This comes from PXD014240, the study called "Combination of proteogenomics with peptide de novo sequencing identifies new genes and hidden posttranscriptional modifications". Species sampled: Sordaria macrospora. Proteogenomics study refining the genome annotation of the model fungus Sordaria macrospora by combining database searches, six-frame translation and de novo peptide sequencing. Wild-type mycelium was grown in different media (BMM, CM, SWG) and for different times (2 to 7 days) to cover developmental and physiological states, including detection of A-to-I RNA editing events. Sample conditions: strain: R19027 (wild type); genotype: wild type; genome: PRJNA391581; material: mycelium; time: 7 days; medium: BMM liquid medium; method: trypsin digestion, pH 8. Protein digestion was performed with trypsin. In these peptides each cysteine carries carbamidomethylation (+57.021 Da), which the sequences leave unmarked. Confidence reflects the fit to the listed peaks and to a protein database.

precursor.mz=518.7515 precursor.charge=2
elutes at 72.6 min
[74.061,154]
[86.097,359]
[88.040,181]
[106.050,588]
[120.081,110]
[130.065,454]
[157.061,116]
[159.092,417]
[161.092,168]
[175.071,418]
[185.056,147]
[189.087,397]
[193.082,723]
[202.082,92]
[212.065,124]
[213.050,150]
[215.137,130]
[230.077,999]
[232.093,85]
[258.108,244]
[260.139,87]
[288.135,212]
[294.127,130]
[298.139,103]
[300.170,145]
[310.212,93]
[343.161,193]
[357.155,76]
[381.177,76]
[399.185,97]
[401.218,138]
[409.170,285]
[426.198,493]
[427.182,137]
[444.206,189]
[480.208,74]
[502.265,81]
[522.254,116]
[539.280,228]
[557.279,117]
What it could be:
1. DNLTLWTSS [99%]
Mods: none | Theoretical neutral mass: 1035.4873 Da | Precursor error: +1.1 ppm | Intensity explained: 77% | Bond coverage: 7 of 8 | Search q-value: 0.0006 | Observed mass: 1035.488 Da | Termini: one end was not made by the enzyme | Order taken from the database: D1-N2
Assigned peaks:
T immonium 74.061
L/I immonium 86.097
a1 88.040
y1 106.050
W immonium 159.092
internal TS-CO 161.092
y2-H2O 175.071
internal TS 189.087
y2 193.082
a2 202.082
b2-H2O 212.065
b2-NH3 213.050
internal LT 215.137
b2 230.077
internal WT-CO 260.139
internal WT 288.135
y3 294.127
internal LW 300.170
b3 343.161
internal TLW 401.218
b4-H2O 426.198
b4-NH3 427.182
b4 444.206
y4 480.208
internal TLWT 502.265
b5-H2O 539.280